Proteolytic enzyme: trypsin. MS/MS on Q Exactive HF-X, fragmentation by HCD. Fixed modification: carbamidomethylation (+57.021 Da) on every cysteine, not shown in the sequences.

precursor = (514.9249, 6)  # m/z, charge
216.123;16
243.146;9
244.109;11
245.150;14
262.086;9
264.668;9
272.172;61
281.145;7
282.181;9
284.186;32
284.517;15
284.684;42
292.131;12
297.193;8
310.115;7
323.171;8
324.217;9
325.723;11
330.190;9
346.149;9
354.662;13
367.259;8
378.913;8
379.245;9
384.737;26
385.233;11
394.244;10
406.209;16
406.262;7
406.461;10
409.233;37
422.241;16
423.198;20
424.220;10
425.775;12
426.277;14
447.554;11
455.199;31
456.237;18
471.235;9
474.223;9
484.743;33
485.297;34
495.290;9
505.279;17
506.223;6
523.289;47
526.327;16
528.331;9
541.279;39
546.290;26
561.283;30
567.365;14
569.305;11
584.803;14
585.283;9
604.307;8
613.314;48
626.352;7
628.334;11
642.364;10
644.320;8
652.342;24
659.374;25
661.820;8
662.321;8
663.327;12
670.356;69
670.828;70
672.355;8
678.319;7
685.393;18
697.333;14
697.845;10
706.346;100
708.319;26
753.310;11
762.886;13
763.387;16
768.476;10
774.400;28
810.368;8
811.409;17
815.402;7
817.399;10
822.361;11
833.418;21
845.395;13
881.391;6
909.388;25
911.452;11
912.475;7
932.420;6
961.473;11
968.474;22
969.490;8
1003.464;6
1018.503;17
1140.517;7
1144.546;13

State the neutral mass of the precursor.
Computed: 3083.506 Da. Method: (m/z − 1.00728) × 6.

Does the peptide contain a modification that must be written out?
Yes, the peptide bears deamidation on N18.

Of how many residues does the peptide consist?
It has 29 residues.

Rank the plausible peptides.
TPPAGVFYQGWSATPIAN(deam)GSLGHDIHHPR
Match probability: 99%
Other possibilities: none in contention

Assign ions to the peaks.
internal GW 244.109, y2 272.172, internal PIA 282.181, internal YQ 292.131, internal GHD 310.115, internal PPAG 323.171, y5^2 330.190, b5-18 406.209, y3 409.233, internal PPAGV 422.241, internal LGHD 423.198, b5 424.220, y12^3 447.554, y7^2 456.237, y13^3 471.235, y8^2 484.743, a6 495.290, b6-18 505.279, b6 523.289, y9^2 541.279, y4 546.290, internal PPAGVF 569.305, y10^2 584.803, y11-18^2 604.307, y11^2 613.314, a7 642.364, b7-18 652.342, y5 659.374, y12-18^2 661.820, y12-17^2 662.321, b7 670.356, y12^2 670.828, y13-18^2 697.333, y13^2 706.346, y14^2 762.886, y14^2 isotope 763.387, y6 774.400, y15^2 811.409, b8-18 815.402, b8 833.418, y7 911.452, b9 961.473, y8 968.474, b10 1018.503

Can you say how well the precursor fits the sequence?
With a calculated m/z of 514.9240, the error comes to +1.8 ppm.